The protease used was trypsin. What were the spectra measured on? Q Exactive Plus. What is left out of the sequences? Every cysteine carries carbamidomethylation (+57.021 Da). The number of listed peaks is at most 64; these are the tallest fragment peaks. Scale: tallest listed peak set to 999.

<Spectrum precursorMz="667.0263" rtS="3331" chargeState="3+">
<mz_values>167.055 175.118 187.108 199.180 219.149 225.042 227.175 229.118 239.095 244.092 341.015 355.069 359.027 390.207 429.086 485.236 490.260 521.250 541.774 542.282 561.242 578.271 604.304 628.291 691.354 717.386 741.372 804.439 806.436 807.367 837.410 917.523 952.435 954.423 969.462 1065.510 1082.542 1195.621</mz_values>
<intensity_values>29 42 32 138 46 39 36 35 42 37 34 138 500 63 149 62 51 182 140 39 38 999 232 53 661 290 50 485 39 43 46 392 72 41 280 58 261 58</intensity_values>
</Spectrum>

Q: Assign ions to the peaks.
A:
175.118  y1 +R
390.207  y3 +TN
521.250  y4 +M
578.271  y5 +G
691.354  y6 +I
804.439  y7 +I
917.523  y8 +L
229.118  b2 +ID
628.291  b6
741.372  b7 +L
969.462  b9 +NN
1082.542  b10 +I
1195.621  b11 +L
561.242  y5-NH3
837.410  b8-H2O
952.435  b9-NH3
1065.510  b10-NH3
199.180  IL-CO internal
227.175  IL internal
244.092  DQ internal

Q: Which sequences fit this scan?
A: IDGVDQLNNILIIGMTNR
How sure: 99%
Close rivals: none

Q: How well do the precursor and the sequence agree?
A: The m/z calculates to 667.0262, so the error is +0.1 ppm.

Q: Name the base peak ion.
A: m/z 578.271 is labelled y5, which refers to the last 5 residues (GMTNR), charge 1+.

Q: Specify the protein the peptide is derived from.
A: Vesicle-fusing ATPase (NEZAVI_LOCUS5913, A0A9P0MH30), residues 357 to 374.